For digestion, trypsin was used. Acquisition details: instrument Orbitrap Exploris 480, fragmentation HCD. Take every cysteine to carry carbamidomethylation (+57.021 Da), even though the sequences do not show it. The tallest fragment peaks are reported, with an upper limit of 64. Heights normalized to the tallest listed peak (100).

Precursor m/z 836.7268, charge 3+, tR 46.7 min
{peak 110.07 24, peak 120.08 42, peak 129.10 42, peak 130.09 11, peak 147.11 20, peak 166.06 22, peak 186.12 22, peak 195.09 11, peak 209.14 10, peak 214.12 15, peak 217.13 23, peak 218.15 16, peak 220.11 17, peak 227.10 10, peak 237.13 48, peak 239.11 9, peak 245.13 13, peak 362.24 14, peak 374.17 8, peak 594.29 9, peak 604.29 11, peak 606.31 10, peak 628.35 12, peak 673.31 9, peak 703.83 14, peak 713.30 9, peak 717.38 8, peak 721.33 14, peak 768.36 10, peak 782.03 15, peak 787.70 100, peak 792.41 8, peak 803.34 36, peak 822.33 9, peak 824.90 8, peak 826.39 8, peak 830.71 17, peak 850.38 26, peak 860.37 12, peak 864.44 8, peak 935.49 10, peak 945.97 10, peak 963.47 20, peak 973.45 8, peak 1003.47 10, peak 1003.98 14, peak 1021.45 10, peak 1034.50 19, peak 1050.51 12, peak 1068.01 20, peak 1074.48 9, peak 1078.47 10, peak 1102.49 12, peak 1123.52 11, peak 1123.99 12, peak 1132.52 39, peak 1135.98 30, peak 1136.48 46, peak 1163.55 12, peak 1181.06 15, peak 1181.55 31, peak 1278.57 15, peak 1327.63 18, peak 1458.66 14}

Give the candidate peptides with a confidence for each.
FPEEDEILEKDEALEDEDSKK
Certainty: high

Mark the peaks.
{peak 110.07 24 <?>, peak 120.08 42 <F immonium>, peak 129.10 42 <y1-H2O>, peak 130.09 11 <y1-NH3>, peak 147.11 20 <y1>, peak 166.06 22 <?>, peak 186.12 22 <?>, peak 195.09 11 <?>, peak 209.14 10 <?>, peak 214.12 15 <?>, peak 217.13 23 <a2>, peak 218.15 16 <?>, peak 220.11 17 <?>, peak 227.10 10 <int(PE)>, peak 237.13 48 <?>, peak 239.11 9 <?>, peak 245.13 13 <b2>, peak 362.24 14 <y3>, peak 374.17 8 <b3>, peak 594.29 9 <?>, peak 604.29 11 <?>, peak 606.31 10 <y5>, peak 628.35 12 <?>, peak 673.31 9 <b11++>, peak 703.83 14 <y12++>, peak 713.30 9 <int(PEEDEI)>, peak 717.38 8 <?>, peak 721.33 14 <y6>, peak 768.36 10 <y13++>, peak 782.03 15 <?>, peak 787.70 100 <y20+++>, peak 792.41 8 <?>, peak 803.34 36 <?>, peak 822.33 9 <?>, peak 824.90 8 <y14++>, peak 826.39 8 <?>, peak 830.71 17 <precursor-H2O+++>, peak 850.38 26 <y7>, peak 860.37 12 <b7>, peak 864.44 8 <?>, peak 935.49 10 <?>, peak 945.97 10 <y16++>, peak 963.47 20 <y8>, peak 973.45 8 <b8>, peak 1003.47 10 <y17++>, peak 1003.98 14 <y17++ 13C>, peak 1021.45 10 <?>, peak 1034.50 19 <y9>, peak 1050.51 12 <?>, peak 1068.01 20 <y18++>, peak 1074.48 9 <?>, peak 1078.47 10 <?>, peak 1102.49 12 <b9>, peak 1123.52 11 <y19-H2O++>, peak 1123.99 12 <y19-NH3++>, peak 1132.52 39 <y19++>, peak 1135.98 30 <?>, peak 1136.48 46 <?>, peak 1163.55 12 <y10>, peak 1181.06 15 <y20++>, peak 1181.55 31 <y20++ 13C>, peak 1278.57 15 <y11>, peak 1327.63 18 <b11-H2O>, peak 1458.66 14 <?>}